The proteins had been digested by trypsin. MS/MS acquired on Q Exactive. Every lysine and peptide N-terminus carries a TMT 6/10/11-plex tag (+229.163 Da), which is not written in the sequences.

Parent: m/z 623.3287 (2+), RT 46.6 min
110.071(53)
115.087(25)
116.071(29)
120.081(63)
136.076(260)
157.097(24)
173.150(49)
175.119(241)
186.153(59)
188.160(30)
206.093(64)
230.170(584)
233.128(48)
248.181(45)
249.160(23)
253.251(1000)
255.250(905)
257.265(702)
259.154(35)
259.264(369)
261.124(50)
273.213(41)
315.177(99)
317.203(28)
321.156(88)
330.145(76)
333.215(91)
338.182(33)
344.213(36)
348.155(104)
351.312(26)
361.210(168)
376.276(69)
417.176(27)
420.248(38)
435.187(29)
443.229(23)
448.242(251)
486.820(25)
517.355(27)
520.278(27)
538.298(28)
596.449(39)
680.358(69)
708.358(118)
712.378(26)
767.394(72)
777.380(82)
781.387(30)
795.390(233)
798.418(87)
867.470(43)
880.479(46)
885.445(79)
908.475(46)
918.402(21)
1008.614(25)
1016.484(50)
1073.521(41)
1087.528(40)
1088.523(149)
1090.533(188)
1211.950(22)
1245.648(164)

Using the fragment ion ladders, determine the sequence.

Precursor neutral mass is 1244.643 Da (m/z 623.3287, charge state 2+).

y ions read from the C-terminal end; the starting point is water plus a proton (19.018):
y1 175.119: +156.101 = R
y2 338.182: +163.063 = Y
y4 538.298: +200.116 = possibly L/I + S, or T + V
y6 798.418: +260.120 = possibly L/I + M(+15.99), or P + Y
y7 885.445: +87.027 = S
From the last y ion to the intact peptide (MH+): 360.21 = M with the terminal +229.16

b ions read from the N-terminal end; the starting point is a proton (1.007):
b1 361.210: +360.203 = M with the terminal +229.16
b2 448.242: +87.032 = S
b4 708.358: +260.116 = possibly L/I + M(+15.99), or P + Y
b5 795.390: +87.032 = S
b6 908.475: +113.085 = L/I
(MH+ - H2O) less the final b ion: 319.16 = possibly R + Y

These steps get as far as MS<260.116>SLYR, leaving the gaps open. I and L are not distinguished.

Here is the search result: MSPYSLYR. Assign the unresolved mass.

260.116: PY, 260.116 by calculation
Whole peptide: calculated 1244.643 Da, measured 1244.643.

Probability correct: 99%
Peak identities:
| m/z | ion |
|---|---|
| 175.12 | y1 +R |
| 338.18 | y2 +Y |
| 538.30 | y4 +SL |
| 798.42 | y6 +PY |
| 885.45 | y7 +S |
| 443.23 | y7²⁺ |
| 361.21 | b1 +M |
| 448.24 | b2 +S |
| 708.36 | b4 +PY |
| 795.39 | b5 +S |
| 908.48 | b6 +L |
| 321.16 | y2-NH3 |
| 781.39 | y6-NH3 |
| 777.38 | b5-H2O |
| 333.22 | a1 |
| 420.25 | a2 |
| 767.39 | a5 |
| 880.48 | a6 |
| 1245.65 | prec |
| 330.15 | internal-SPY-H2O |
| 348.16 | internal-SPY |
| 435.19 | internal-SPYS |
| 136.08 | immonium Y |
| 230.17 | intact tag |